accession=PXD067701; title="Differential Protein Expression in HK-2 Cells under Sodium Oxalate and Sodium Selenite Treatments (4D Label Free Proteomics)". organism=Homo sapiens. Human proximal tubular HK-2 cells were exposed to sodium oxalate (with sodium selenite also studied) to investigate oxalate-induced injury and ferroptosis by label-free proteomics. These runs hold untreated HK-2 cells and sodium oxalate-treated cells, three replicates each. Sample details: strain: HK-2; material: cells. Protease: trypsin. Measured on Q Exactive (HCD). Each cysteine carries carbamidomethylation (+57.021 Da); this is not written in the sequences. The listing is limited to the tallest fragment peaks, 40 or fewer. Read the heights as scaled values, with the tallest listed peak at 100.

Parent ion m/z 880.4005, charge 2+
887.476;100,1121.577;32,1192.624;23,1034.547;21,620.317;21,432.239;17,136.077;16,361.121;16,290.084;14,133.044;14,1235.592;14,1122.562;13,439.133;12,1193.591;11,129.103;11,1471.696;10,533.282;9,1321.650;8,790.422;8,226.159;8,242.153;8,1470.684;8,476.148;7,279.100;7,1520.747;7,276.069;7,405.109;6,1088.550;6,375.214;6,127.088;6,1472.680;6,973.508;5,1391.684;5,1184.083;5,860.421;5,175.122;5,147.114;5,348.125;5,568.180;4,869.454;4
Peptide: YDCEASFPGISTGPMK 99%
Modifications: only the fixed ones
Formula: C76H114N18O26S2
Calculated mass: 1758.7593 Da
Cleavages seen: 11 of 15
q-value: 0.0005
Protein match: Laminin subunit beta-1 (LAMB1, P07942)
Neutral mass: 1758.786 Da
Termini: one end was not made by the enzyme
Labelled peaks: {"y9": 887.476, "y11": 1121.577, "y12": 1192.624, "y10": 1034.547, "y6": 620.317, "imm(Y)": 136.077, "int. CEA": 361.121, "int. CE": 290.084, "imm(C(cam))": 133.044, "b3": 439.133, "y1-H2O": 129.103, "y5": 533.282, "y13": 1321.650, "y8": 790.422, "int. DCEA": 476.148, "b2": 279.100, "int. DC": 276.069, "int. DCE": 405.109, "y3": 375.214, "y1": 147.114, "b4": 568.180}